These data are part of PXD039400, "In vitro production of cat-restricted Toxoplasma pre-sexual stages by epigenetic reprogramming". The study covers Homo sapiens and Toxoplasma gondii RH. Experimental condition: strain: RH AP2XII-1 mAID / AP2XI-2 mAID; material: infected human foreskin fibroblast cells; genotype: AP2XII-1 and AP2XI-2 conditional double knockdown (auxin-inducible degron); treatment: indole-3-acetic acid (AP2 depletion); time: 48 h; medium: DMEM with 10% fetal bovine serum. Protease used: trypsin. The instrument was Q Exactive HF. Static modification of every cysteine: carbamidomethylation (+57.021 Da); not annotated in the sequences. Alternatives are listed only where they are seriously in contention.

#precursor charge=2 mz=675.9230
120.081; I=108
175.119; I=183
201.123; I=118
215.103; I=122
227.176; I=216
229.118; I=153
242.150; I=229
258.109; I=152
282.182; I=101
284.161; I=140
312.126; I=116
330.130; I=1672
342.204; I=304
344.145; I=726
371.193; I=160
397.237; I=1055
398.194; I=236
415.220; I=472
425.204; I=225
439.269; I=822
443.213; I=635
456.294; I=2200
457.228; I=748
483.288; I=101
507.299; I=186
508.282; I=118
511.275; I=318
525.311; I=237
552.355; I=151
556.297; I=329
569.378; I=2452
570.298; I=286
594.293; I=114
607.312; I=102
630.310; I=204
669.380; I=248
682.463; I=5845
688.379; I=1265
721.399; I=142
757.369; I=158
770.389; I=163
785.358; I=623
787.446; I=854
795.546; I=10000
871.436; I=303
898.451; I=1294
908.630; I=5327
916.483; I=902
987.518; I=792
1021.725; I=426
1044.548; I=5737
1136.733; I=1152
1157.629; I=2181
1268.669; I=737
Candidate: VDDLLLLLPALR
Probability correct: 0.99
Close rivals: n/a
Elemental formula: C63H111N15O17 | Theoretical neutral mass: 1349.8282 Da | Protein: Flavodoxin domain-containing protein (BN1205_002550, B6KHE3) | Residues the ladder does not order: V1-D2, P9-L11
Assignments:
175.119  y_1
201.123  int DL-CO
215.103  b_2
227.176  int LL
229.118  int DL
282.182  int LPA
330.130  b_3
342.204  int DLL
344.145  int DDL
415.220  a_4
425.204  b_4-H2O
439.269  y_4-NH3
443.213  b_4
456.294  y_4
457.228  int DDLL
552.355  y_5-NH3
556.297  b_5
569.378  y_5
669.380  b_6
682.463  y_6
795.546  y_7
908.630  y_8
1021.725  y_9
1136.733  y_10